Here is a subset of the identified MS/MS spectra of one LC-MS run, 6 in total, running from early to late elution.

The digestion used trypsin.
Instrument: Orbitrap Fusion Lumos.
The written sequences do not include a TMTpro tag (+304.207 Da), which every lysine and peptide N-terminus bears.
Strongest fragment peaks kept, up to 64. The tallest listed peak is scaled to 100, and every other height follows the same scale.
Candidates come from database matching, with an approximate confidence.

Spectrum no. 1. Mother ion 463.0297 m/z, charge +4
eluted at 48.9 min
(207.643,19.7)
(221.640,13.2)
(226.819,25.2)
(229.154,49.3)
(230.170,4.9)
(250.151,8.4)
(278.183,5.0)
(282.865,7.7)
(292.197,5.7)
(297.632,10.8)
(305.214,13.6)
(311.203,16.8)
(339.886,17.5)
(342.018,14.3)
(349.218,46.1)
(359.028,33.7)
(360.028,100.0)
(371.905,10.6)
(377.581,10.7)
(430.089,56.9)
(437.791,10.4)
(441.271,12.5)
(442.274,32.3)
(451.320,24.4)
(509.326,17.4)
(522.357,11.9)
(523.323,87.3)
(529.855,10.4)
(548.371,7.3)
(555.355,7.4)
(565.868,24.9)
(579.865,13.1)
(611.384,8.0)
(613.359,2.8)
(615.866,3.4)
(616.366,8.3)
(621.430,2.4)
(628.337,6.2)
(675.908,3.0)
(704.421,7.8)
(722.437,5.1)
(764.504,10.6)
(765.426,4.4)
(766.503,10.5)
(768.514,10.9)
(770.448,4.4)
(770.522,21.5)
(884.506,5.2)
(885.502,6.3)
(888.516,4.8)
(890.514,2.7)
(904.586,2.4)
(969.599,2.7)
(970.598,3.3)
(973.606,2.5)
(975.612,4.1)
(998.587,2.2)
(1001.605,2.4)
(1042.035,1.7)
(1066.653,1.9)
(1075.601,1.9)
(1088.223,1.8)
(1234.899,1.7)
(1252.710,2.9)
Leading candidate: HGEYLQIRPK (fairly confident)
Formula: C72[13C]14H139N19[15N]4O21
Calculated monoisotopic mass: 1848.0867 Da
Matched intensity: 15%
Order not fixed by the main ion series: L5-R8
Marked peaks:
(207.643,19.7) ?
(221.640,13.2) b1^2
(226.819,25.2) ?
(229.154,49.3) ?
(230.170,4.9) ?
(250.151,8.4) b2^2
(278.183,5.0) ?
(282.865,7.7) ?
(292.197,5.7) ?
(297.632,10.8) ?
(305.214,13.6) cleaved tag
(311.203,16.8) ?
(339.886,17.5) ?
(342.018,14.3) ?
(349.218,46.1) ?
(359.028,33.7) ?
(360.028,100.0) ?
(371.905,10.6) ?
(377.581,10.7) ?
(430.089,56.9) ?
(437.791,10.4) ?
(441.271,12.5) ?
(442.274,32.3) b1
(451.320,24.4) y1
(509.326,17.4) ?
(522.357,11.9) ?
(523.323,87.3) ?
(529.855,10.4) y6^2
(548.371,7.3) y2
(555.355,7.4) ?
(565.868,24.9) ?
(579.865,13.1) ?
(611.384,8.0) y7^2
(613.359,2.8) ?
(615.866,3.4) ?
(616.366,8.3) ?
(621.430,2.4) ?
(628.337,6.2) b3
(675.908,3.0) y8^2
(704.421,7.8) y9^2
(722.437,5.1) ?
(764.504,10.6) ?
(765.426,4.4) ?
(766.503,10.5) ?
(768.514,10.9) ?
(770.448,4.4) ?
(770.522,21.5) ?
(884.506,5.2) ?
(885.502,6.3) ?
(888.516,4.8) ?
(890.514,2.7) ?
(904.586,2.4) ?
(969.599,2.7) ?
(970.598,3.3) ?
(973.606,2.5) ?
(975.612,4.1) ?
(998.587,2.2) ?
(1001.605,2.4) ?
(1042.035,1.7) ?
(1066.653,1.9) ?
(1075.601,1.9) ?
(1088.223,1.8) ?
(1234.899,1.7) ?
(1252.710,2.9) ?

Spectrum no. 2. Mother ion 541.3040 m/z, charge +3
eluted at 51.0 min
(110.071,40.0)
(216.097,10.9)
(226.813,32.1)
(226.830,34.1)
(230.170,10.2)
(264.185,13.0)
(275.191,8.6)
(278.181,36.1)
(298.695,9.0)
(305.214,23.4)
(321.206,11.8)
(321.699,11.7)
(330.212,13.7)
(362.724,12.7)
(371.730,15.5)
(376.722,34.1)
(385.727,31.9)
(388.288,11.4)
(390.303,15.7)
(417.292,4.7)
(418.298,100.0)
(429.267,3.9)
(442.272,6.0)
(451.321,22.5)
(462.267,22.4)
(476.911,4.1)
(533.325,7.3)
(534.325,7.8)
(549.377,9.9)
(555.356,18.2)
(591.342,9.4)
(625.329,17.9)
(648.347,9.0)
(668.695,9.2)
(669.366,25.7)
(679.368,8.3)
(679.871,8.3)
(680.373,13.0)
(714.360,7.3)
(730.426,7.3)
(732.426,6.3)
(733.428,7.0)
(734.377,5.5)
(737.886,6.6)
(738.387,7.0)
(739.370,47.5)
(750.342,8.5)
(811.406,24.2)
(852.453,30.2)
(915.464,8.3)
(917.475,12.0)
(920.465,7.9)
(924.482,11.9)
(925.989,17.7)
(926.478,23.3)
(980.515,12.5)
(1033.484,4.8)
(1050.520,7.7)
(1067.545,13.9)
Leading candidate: LHSQLNYSSLR (confident)
Formula: C65[13C]7H117N19[15N]2O21
Calculated monoisotopic mass: 1620.8908 Da
Matched intensity: 50%
Order not fixed by the main ion series: S8-R11
Marked peaks:
(110.071,40.0) imm. H
(216.097,10.9) int SQ
(226.813,32.1) ?
(226.830,34.1) ?
(230.170,10.2) ?
(264.185,13.0) ?
(275.191,8.6) ?
(278.181,36.1) b2^2
(298.695,9.0) ?
(305.214,23.4) cleaved tag
(321.206,11.8) ?
(321.699,11.7) b3^2
(330.212,13.7) ?
(362.724,12.7) ?
(371.730,15.5) ?
(376.722,34.1) b4-H2O^2
(385.727,31.9) b4^2
(388.288,11.4) ?
(390.303,15.7) a1
(417.292,4.7) ?
(418.298,100.0) b1
(429.267,3.9) ?
(442.272,6.0) b5^2
(451.321,22.5) ?
(462.267,22.4) y4
(476.911,4.1) ?
(533.325,7.3) ?
(534.325,7.8) ?
(549.377,9.9) ?
(555.356,18.2) b2
(591.342,9.4) ?
(625.329,17.9) y5
(648.347,9.0) ?
(668.695,9.2) ?
(669.366,25.7) ?
(679.368,8.3) ?
(679.871,8.3) ?
(680.373,13.0) ?
(714.360,7.3) ?
(730.426,7.3) ?
(732.426,6.3) ?
(733.428,7.0) ?
(734.377,5.5) ?
(737.886,6.6) ?
(738.387,7.0) ?
(739.370,47.5) y6
(750.342,8.5) ?
(811.406,24.2) ?
(852.453,30.2) y7
(915.464,8.3) ?
(917.475,12.0) ?
(920.465,7.9) ?
(924.482,11.9) ?
(925.989,17.7) ?
(926.478,23.3) ?
(980.515,12.5) y8
(1033.484,4.8) ?
(1050.520,7.7) y9-NH3
(1067.545,13.9) y9

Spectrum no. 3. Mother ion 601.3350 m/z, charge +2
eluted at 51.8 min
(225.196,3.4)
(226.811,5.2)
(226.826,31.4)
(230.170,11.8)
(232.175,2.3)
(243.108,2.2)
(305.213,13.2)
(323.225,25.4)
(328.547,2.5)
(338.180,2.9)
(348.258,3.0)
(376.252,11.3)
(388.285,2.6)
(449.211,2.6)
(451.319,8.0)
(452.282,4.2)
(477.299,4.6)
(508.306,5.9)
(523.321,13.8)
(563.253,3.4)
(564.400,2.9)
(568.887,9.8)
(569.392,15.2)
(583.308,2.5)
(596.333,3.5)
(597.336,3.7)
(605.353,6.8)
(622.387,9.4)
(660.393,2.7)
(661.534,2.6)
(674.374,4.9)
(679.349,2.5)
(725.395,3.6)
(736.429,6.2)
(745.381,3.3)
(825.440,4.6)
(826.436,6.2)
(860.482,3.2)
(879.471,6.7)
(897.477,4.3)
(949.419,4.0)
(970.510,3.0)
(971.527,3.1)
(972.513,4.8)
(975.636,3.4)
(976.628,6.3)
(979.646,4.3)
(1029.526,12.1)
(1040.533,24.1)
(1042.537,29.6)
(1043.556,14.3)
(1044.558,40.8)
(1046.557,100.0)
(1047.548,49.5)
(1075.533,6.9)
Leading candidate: FAVNQYR (fairly confident)
Formula: C49[13C]7H85N13[15N]2O14
Calculated monoisotopic mass: 1200.6576 Da
Matched intensity: 10%
Order not fixed by the main ion series: Y6-R7
Marked peaks:
(225.196,3.4) ?
(226.811,5.2) ?
(226.826,31.4) ?
(230.170,11.8) ?
(232.175,2.3) ?
(243.108,2.2) ?
(305.213,13.2) cleaved tag
(323.225,25.4) ?
(328.547,2.5) ?
(338.180,2.9) y2
(348.258,3.0) ?
(376.252,11.3) ?
(388.285,2.6) ?
(449.211,2.6) y3-NH3
(451.319,8.0) ?
(452.282,4.2) b1
(477.299,4.6) ?
(508.306,5.9) ?
(523.321,13.8) b2
(563.253,3.4) y4-NH3
(564.400,2.9) ?
(568.887,9.8) ?
(569.392,15.2) ?
(583.308,2.5) ?
(596.333,3.5) ?
(597.336,3.7) ?
(605.353,6.8) ?
(622.387,9.4) b3
(660.393,2.7) ?
(661.534,2.6) ?
(674.374,4.9) ?
(679.349,2.5) y5
(725.395,3.6) ?
(736.429,6.2) b4
(745.381,3.3) ?
(825.440,4.6) ?
(826.436,6.2) ?
(860.482,3.2) ?
(879.471,6.7) ?
(897.477,4.3) ?
(949.419,4.0) ?
(970.510,3.0) ?
(971.527,3.1) ?
(972.513,4.8) ?
(975.636,3.4) ?
(976.628,6.3) ?
(979.646,4.3) ?
(1029.526,12.1) ?
(1040.533,24.1) ?
(1042.537,29.6) ?
(1043.556,14.3) ?
(1044.558,40.8) ?
(1046.557,100.0) ?
(1047.548,49.5) ?
(1075.533,6.9) ?

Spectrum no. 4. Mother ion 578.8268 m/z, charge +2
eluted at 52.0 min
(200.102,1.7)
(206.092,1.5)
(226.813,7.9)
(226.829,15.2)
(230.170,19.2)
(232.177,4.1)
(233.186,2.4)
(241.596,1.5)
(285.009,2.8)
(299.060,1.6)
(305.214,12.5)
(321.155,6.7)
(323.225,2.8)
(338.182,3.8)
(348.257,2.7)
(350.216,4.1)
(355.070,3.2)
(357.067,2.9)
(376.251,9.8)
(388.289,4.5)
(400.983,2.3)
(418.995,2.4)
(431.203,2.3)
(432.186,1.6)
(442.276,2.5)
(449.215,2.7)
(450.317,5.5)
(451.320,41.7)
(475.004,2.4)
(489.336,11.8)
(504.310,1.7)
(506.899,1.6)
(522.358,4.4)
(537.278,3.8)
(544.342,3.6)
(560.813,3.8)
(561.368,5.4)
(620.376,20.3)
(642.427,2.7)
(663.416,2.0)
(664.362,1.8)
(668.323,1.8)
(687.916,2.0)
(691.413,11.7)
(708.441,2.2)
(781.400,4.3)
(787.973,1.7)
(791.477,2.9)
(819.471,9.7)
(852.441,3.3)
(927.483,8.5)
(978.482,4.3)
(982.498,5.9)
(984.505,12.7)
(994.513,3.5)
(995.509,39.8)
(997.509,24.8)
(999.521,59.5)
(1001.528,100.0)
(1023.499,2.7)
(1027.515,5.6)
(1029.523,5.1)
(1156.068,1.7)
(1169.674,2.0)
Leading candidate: ALMAQYR (confident)
Formula: C45[13C]7H86N12[15N]2O13S
Calculated monoisotopic mass: 1155.6395 Da
Matched intensity: 19%
Order not fixed by the main ion series: Y6-R7
Marked peaks:
(200.102,1.7) ?
(206.092,1.5) ?
(226.813,7.9) ?
(226.829,15.2) ?
(230.170,19.2) ?
(232.177,4.1) ?
(233.186,2.4) ?
(241.596,1.5) ?
(285.009,2.8) ?
(299.060,1.6) ?
(305.214,12.5) cleaved tag
(321.155,6.7) y2-NH3
(323.225,2.8) ?
(338.182,3.8) y2
(348.257,2.7) a1
(350.216,4.1) ?
(355.070,3.2) ?
(357.067,2.9) ?
(376.251,9.8) b1
(388.289,4.5) ?
(400.983,2.3) ?
(418.995,2.4) ?
(431.203,2.3) ?
(432.186,1.6) ?
(442.276,2.5) ?
(449.215,2.7) y3-NH3
(450.317,5.5) ?
(451.320,41.7) ?
(475.004,2.4) ?
(489.336,11.8) b2
(504.310,1.7) ?
(506.899,1.6) ?
(522.358,4.4) ?
(537.278,3.8) y4
(544.342,3.6) ?
(560.813,3.8) ?
(561.368,5.4) ?
(620.376,20.3) b3
(642.427,2.7) ?
(663.416,2.0) a4
(664.362,1.8) ?
(668.323,1.8) y5
(687.916,2.0) ?
(691.413,11.7) b4
(708.441,2.2) ?
(781.400,4.3) y6
(787.973,1.7) ?
(791.477,2.9) a5
(819.471,9.7) b5
(852.441,3.3) ?
(927.483,8.5) ?
(978.482,4.3) ?
(982.498,5.9) ?
(984.505,12.7) ?
(994.513,3.5) ?
(995.509,39.8) ?
(997.509,24.8) ?
(999.521,59.5) ?
(1001.528,100.0) ?
(1023.499,2.7) ?
(1027.515,5.6) ?
(1029.523,5.1) ?
(1156.068,1.7) ?
(1169.674,2.0) ?

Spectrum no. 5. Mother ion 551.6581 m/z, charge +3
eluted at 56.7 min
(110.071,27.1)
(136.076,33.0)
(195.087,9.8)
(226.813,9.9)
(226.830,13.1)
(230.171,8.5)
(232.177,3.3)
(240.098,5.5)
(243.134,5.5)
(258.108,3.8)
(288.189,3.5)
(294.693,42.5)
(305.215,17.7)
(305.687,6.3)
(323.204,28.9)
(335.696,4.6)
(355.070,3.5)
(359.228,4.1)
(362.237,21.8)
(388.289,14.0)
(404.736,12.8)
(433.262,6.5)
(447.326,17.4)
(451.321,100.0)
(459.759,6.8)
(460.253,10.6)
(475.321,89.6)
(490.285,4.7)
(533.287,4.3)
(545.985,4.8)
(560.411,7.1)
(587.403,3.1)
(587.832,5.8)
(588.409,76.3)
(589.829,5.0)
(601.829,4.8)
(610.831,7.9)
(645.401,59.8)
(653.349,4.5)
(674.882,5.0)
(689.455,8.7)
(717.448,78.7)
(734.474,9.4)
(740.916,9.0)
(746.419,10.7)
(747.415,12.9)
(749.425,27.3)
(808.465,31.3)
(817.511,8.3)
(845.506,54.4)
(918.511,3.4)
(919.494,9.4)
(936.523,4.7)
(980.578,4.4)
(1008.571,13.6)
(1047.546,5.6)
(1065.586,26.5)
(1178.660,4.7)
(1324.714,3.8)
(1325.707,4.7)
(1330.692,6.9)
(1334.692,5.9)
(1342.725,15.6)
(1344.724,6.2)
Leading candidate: GILEQYGHK (confident)
Formula: C63[13C]14H123N15[15N]4O20
Calculated monoisotopic mass: 1651.9543 Da
Matched intensity: 78%
Order not fixed by the main ion series: none
Marked peaks:
(110.071,27.1) imm. H
(136.076,33.0) imm. Y
(195.087,9.8) int GH
(226.813,9.9) ?
(226.830,13.1) ?
(230.171,8.5) ?
(232.177,3.3) ?
(240.098,5.5) int EQ-H2O
(243.134,5.5) int LE
(258.108,3.8) int EQ
(288.189,3.5) ?
(294.693,42.5) y2^2
(305.215,17.7) cleaved tag
(305.687,6.3) ?
(323.204,28.9) y3^2
(335.696,4.6) ?
(355.070,3.5) ?
(359.228,4.1) ?
(362.237,21.8) b1
(388.289,14.0) ?
(404.736,12.8) y4^2
(433.262,6.5) ?
(447.326,17.4) a2
(451.321,100.0) y1
(459.759,6.8) ?
(460.253,10.6) y5-NH3^2
(475.321,89.6) b2
(490.285,4.7) ?
(533.287,4.3) y6^2
(545.985,4.8) precursor-NH3^3
(560.411,7.1) a3
(587.403,3.1) ?
(587.832,5.8) ?
(588.409,76.3) b3
(589.829,5.0) y7^2
(601.829,4.8) b8^2
(610.831,7.9) ?
(645.401,59.8) y3
(653.349,4.5) ?
(674.882,5.0) ?
(689.455,8.7) a4
(717.448,78.7) b4
(734.474,9.4) ?
(740.916,9.0) ?
(746.419,10.7) ?
(747.415,12.9) ?
(749.425,27.3) ?
(808.465,31.3) y4
(817.511,8.3) a5
(845.506,54.4) b5
(918.511,3.4) ?
(919.494,9.4) y5-NH3
(936.523,4.7) y5
(980.578,4.4) a6
(1008.571,13.6) b6
(1047.546,5.6) y6-H2O
(1065.586,26.5) b7
(1178.660,4.7) y7
(1324.714,3.8) ?
(1325.707,4.7) ?
(1330.692,6.9) ?
(1334.692,5.9) ?
(1342.725,15.6) ?
(1344.724,6.2) ?

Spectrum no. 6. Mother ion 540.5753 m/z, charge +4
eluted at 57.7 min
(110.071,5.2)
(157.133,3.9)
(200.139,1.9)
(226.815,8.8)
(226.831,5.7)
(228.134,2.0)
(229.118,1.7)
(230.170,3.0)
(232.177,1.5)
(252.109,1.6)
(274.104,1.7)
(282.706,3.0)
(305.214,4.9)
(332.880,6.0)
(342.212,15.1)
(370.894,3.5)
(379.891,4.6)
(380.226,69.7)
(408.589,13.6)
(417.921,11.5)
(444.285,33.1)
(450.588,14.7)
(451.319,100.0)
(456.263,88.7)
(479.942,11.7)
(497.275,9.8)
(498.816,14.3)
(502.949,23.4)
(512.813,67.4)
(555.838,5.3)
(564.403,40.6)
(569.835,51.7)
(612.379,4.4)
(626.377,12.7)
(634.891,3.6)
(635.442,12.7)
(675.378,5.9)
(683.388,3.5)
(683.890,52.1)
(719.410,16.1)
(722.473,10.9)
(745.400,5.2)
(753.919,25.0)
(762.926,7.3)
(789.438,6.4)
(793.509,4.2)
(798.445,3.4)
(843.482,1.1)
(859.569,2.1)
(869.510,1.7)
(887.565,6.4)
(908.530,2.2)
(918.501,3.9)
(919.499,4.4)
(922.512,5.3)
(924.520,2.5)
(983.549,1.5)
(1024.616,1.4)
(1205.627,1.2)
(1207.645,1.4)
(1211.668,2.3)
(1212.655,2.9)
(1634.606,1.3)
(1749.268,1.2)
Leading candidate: RLLAEHNLDASAIK (confident)
Formula: C83[13C]14H165N23[15N]4O27
Calculated monoisotopic mass: 2158.2719 Da
Matched intensity: 80%
Order not fixed by the main ion series: R1-E5
Marked peaks:
(110.071,5.2) imm. H
(157.133,3.9) ?
(200.139,1.9) int NL-CO
(226.815,8.8) ?
(226.831,5.7) ?
(228.134,2.0) int NL
(229.118,1.7) int LD
(230.170,3.0) ?
(232.177,1.5) ?
(252.109,1.6) int HN
(274.104,1.7) int DAS
(282.706,3.0) y2^2
(305.214,4.9) cleaved tag
(332.880,6.0) ?
(342.212,15.1) b6^3
(370.894,3.5) ?
(379.891,4.6) ?
(380.226,69.7) b7^3
(408.589,13.6) ?
(417.921,11.5) b8^3
(444.285,33.1) b5^2
(450.588,14.7) ?
(451.319,100.0) y1
(456.263,88.7) b9^3
(479.942,11.7) b10^3
(497.275,9.8) ?
(498.816,14.3) ?
(502.949,23.4) ?
(512.813,67.4) b6^2
(555.838,5.3) ?
(564.403,40.6) y2
(569.835,51.7) b7^2
(612.379,4.4) ?
(626.377,12.7) b8^2
(634.891,3.6) ?
(635.442,12.7) y3
(675.378,5.9) b9-NH3^2
(683.388,3.5) ?
(683.890,52.1) b9^2
(719.410,16.1) b10^2
(722.473,10.9) y4
(745.400,5.2) ?
(753.919,25.0) b11-H2O^2
(762.926,7.3) b11^2
(789.438,6.4) b12-H2O^2
(793.509,4.2) y5
(798.445,3.4) b12^2
(843.482,1.1) ?
(859.569,2.1) a5
(869.510,1.7) ?
(887.565,6.4) b5
(908.530,2.2) y6
(918.501,3.9) ?
(919.499,4.4) ?
(922.512,5.3) ?
(924.520,2.5) ?
(983.549,1.5) ?
(1024.616,1.4) b6
(1205.627,1.2) ?
(1207.645,1.4) ?
(1211.668,2.3) ?
(1212.655,2.9) ?
(1634.606,1.3) ?
(1749.268,1.2) ?